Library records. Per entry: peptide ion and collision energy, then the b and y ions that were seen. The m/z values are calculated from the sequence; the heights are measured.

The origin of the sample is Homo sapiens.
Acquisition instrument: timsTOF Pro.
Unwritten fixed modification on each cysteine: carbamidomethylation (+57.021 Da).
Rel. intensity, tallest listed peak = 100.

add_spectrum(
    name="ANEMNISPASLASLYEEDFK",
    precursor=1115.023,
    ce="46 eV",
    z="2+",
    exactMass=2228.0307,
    peakList=[(560.213, 95, "b_5"), (673.297, 83, "b_6"), (760.329, 82, "b_7"), (830.357, 83, "y_6"), (943.441, 55, "y_7"), (1015.451, 100, "b_10"), (1030.473, 58, "y_8"), (1101.510, 64, "y_9"), (1128.535, 72, "b_11"), (1469.716, 68, "y_13"), (1556.748, 26, "y_14")]
)

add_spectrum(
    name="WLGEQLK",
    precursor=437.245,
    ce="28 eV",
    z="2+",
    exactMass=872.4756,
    peakList=[(260.197, 100, "y_2"), (388.255, 80, "y_3"), (486.235, 74, "b_4"), (517.298, 36, "y_4"), (574.320, 53, "y_5"), (687.404, 56, "y_6")]
)

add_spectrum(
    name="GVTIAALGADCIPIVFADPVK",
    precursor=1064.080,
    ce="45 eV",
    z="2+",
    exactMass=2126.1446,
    peakList=[(343.234, 78, "y_3"), (513.303, 73, "b_6"), (529.298, 84, "y_5"), (626.387, 79, "b_7"), (676.366, 42, "y_6"), (683.409, 21, "b_8"), (754.446, 77, "b_9"), (775.435, 16, "y_7"), (985.572, 45, "y_9"), (1029.503, 100, "b_11"), (1098.656, 9, "y_10"), (1258.686, 44, "y_11"), (1373.713, 50, "y_12"), (1444.750, 62, "y_13"), (1451.793, 9, "b_15"), (1501.772, 40, "y_14"), (1685.893, 34, "y_16")]
)

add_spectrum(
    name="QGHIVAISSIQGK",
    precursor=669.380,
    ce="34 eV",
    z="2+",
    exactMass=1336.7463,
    peakList=[(323.146, 90, "b_3"), (436.230, 56, "b_4"), (445.277, 73, "y_4"), (532.309, 82, "y_5"), (535.299, 67, "b_5"), (606.336, 75, "b_6"), (619.341, 81, "y_6"), (719.420, 85, "b_7"), (732.425, 68, "y_7"), (803.462, 100, "y_8"), (806.452, 86, "b_8"), (893.484, 67, "b_9"), (902.531, 68, "y_9"), (1006.568, 44, "b_10"), (1015.615, 10, "y_10")]
)

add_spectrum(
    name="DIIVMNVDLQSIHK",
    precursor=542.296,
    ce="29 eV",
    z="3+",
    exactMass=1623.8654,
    peakList=[(229.118, 34, "b_2"), (342.202, 46, "b_3"), (484.288, 52, "y_4"), (592.808, 57, "y_10 2+"), (642.342, 100, "y_11 2+"), (725.430, 42, "y_6"), (840.457, 26, "y_7"), (939.526, 18, "y_8"), (1053.569, 28, "y_9"), (1184.609, 31, "y_10")]
)

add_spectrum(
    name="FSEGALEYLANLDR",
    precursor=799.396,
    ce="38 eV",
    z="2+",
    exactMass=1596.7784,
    peakList=[(235.108, 77, "b_2"), (364.150, 52, "b_3"), (403.230, 76, "y_3"), (421.172, 31, "b_4"), (492.209, 66, "b_5"), (517.273, 100, "y_4"), (588.310, 94, "y_5"), (605.293, 58, "b_6"), (701.394, 61, "y_6"), (734.336, 48, "b_7"), (864.457, 78, "y_7"), (897.399, 39, "b_8"), (993.500, 44, "y_8"), (1010.483, 27, "b_9"), (1081.520, 33, "b_10"), (1106.584, 56, "y_9"), (1177.621, 31, "y_10"), (1195.563, 54, "b_11"), (1234.643, 44, "y_11"), (1363.685, 32, "y_12")]
)

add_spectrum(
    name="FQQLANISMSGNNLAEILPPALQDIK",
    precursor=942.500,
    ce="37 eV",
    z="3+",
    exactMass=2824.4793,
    peakList=[(260.197, 57, "y_2"), (276.134, 80, "b_2"), (441.258, 94, "y_8 2+"), (588.314, 56, "b_5"), (616.366, 53, "y_5"), (702.357, 61, "b_6"), (815.441, 42, "b_7"), (881.509, 100, "y_8"), (902.473, 52, "b_8"), (994.593, 36, "y_9"), (1033.514, 93, "b_9"), (1236.720, 35, "y_11"), (1307.757, 33, "y_12")]
)

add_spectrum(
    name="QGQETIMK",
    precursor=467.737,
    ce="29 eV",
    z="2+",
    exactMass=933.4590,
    peakList=[(278.153, 64, "y_2"), (314.146, 96, "b_3"), (391.237, 58, "y_3"), (492.285, 88, "y_4"), (544.236, 73, "b_5"), (621.328, 72, "y_5"), (788.361, 24, "b_7"), (806.408, 100, "y_7")]
)

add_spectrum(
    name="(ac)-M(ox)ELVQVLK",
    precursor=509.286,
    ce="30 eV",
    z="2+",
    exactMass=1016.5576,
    peakList=[(319.096, 68, "b_2"), (359.265, 47, "y_3"), (432.180, 68, "b_3"), (487.324, 100, "y_4"), (586.392, 60, "y_5"), (699.476, 50, "y_6"), (758.375, 18, "b_6"), (828.519, 43, "y_7")]
)

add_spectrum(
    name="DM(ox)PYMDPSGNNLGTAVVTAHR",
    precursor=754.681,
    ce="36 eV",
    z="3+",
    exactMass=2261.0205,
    peakList=[(312.178, 100, "y_2"), (360.122, 67, "b_3"), (383.215, 30, "y_3"), (484.263, 27, "y_4"), (523.186, 30, "b_4"), (583.331, 90, "y_5"), (654.226, 44, "b_5"), (655.352, 98, "y_13 2+"), (682.399, 86, "y_6"), (747.395, 80, "y_15 2+"), (753.437, 100, "y_7"), (804.908, 59, "y_16 2+"), (854.484, 66, "y_8"), (870.428, 42, "y_17 2+"), (911.506, 63, "y_9"), (1024.590, 34, "y_10"), (1238.445, 70, "b_11")]
)

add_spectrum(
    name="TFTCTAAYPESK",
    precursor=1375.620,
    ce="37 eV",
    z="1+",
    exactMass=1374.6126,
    peakList=[(460.240, 99, "y_4"), (623.304, 100, "y_5"), (753.324, 82, "b_7"), (765.378, 51, "y_7"), (916.387, 62, "b_8")]
)

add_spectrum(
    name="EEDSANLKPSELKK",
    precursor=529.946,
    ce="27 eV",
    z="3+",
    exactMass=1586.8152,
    peakList=[(351.213, 88, "y_6 2+"), (374.119, 65, "b_3"), (388.292, 42, "y_3"), (461.151, 100, "b_4"), (528.824, 39, "y_9 2+"), (564.343, 71, "y_10 2+"), (604.366, 34, "y_5"), (607.859, 74, "y_11 2+"), (665.372, 56, "y_12 2+"), (701.419, 13, "y_6"), (829.514, 53, "y_7"), (942.598, 45, "y_8")]
)